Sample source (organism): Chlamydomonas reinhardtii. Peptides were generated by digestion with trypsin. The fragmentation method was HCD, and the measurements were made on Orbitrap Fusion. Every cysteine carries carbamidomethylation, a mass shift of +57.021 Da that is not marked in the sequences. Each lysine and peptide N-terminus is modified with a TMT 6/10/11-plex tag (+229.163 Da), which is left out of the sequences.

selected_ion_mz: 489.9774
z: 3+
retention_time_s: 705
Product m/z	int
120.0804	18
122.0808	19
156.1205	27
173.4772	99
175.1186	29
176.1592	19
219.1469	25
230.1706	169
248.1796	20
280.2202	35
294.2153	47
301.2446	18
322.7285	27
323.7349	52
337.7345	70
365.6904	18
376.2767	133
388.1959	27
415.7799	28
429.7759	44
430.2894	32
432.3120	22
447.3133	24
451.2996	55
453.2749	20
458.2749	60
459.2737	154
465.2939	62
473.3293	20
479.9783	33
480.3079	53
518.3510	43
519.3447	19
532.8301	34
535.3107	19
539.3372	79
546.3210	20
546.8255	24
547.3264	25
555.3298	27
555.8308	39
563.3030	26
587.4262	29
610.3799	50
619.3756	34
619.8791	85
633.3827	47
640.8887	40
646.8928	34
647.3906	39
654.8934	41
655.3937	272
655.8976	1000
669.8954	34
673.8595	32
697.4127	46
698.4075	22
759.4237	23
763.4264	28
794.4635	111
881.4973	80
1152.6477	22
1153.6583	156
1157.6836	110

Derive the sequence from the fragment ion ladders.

At charge 3+, a precursor m/z of 489.9774 gives a neutral mass of 1466.910 Da.

y series, read from the C-terminus, starting from water plus a proton (19.018):
y1 376.2767: +357.2589 = K(+229.16)
y2 539.3372: +163.0605 = Y
y3 610.3799: +71.0427 = A
y4 697.4127: +87.0328 = S
y5 794.4635: +97.0508 = P
y6 881.4973: +87.0338 = S
Gap between the last y ion and the whole peptide (MH+): 586.42 = K(+229.16) with the terminal +229.16

The peptide matched here is KSPSAYK; its mass is calculated as 1466.907 Da.

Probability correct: 0.99
Fragment matches:
230.1706  tag ion
294.2153  b1^2+
337.7345  b2^2+
376.2767  y1
429.7759  b4^2+
465.2939  b5^2+
539.3372  y2
546.8255  b6^2+
547.3264  b6^2+ M+1
587.4262  b1
610.3799  y3
697.4127  y4
794.4635  y5
881.4973  y6